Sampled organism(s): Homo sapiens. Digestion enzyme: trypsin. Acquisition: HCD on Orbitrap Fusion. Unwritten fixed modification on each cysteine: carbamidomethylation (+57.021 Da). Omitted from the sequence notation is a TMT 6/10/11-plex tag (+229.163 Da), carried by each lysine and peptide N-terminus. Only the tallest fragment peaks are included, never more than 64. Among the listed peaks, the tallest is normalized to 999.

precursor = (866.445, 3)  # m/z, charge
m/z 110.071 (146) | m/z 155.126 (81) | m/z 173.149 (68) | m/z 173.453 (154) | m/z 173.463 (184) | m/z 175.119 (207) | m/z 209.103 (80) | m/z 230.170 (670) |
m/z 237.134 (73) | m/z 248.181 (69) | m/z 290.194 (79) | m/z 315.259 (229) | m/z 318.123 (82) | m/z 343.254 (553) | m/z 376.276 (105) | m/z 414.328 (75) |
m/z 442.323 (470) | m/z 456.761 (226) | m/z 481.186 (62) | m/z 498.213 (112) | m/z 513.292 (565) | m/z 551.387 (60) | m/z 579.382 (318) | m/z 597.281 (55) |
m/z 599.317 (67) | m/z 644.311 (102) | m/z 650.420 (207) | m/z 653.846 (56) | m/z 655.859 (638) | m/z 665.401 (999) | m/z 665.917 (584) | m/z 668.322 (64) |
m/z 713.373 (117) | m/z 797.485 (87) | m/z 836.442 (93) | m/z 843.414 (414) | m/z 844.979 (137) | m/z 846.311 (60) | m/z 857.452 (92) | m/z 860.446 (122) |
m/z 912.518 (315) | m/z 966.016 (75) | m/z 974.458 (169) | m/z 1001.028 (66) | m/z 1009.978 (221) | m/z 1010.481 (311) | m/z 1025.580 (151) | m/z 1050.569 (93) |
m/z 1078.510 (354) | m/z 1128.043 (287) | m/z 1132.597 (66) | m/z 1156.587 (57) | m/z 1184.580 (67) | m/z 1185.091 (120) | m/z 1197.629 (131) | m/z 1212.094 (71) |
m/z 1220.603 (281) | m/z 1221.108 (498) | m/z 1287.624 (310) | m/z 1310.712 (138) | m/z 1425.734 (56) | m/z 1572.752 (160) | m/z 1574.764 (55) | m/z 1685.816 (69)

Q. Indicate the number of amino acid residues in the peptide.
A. Number of residues: 18.

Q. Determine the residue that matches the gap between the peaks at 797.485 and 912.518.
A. The distance between the peaks is 115.033, which fits the residue mass of aspartate (D), 115.027.

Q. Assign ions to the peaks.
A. 175.119 y1 +R, 498.213 y3 +YC, 597.281 y4 +V, 668.322 y5 +A, 1025.580 y6 +K, 513.292 y6²⁺, 1197.629 y8 +GD, 599.317 y8²⁺, 1310.712 y9 +L, 655.859 y9²⁺, 1425.734 y10 +D, 713.373 y10²⁺, 1685.816 y12 +ME, 843.414 y12²⁺, 974.458 y14²⁺ +FD, 1009.978 y15²⁺ +A, 1078.510 y16²⁺ +H, 1128.043 y17²⁺ +V, 343.254 b1 +I, 442.323 b2 +V, 579.382 b3 +H, 290.194 b3²⁺, 650.420 b4 +A, 797.485 b5 +F, 912.518 b6 +D, 456.761 b6²⁺, 1287.624 b9 +MED, 644.311 b9²⁺, 1572.752 b12 +LGD, 1001.028 b14²⁺ +KA, 1050.569 b15²⁺ +V, 318.123 y2-NH3, 481.186 y3-NH3, 315.259 a1, 414.328 a2, 551.387 a3, 860.446 precursor-H2O³⁺, 209.103 internal HA, 237.134 internal VH, 110.071 immonium H, 230.170 whole tag, 1010.481 y15²⁺ M+1

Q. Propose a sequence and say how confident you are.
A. IVHAFDMEDLGDKAVYCR
Estimated probability: 99%

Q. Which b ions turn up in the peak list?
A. b1, b2, b3, b4, b5, b6, b9, b12, b14 and b15.